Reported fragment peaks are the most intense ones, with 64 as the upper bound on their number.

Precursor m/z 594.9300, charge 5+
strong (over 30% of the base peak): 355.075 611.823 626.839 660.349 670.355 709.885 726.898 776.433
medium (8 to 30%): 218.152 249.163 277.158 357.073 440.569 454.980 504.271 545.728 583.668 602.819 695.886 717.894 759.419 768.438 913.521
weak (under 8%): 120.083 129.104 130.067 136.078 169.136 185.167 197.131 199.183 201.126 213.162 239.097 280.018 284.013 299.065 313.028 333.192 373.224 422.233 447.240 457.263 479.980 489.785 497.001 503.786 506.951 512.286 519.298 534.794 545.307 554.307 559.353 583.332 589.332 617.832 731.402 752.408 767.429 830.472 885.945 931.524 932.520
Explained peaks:
  931.524 y9
  534.794 y10++
  626.839 y12++
  670.355 y13++
  447.240 y13+++
  726.898 y14++
  776.433 y15++
  457.263 y9-H2O++
  617.832 y12-H2O++
  717.894 y14-H2O++
  767.429 y15-H2O++
  129.104 a1
  136.078 imm(Y)
  932.520 y9 iso1
Assignment: (carb)-IVVVVGYRIYDVVLSPSHGIELSVGEK (60%)
Observed mass: 2969.614 Da

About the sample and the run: Species of origin: Homo sapiens. The data were collected using HCD fragmentation.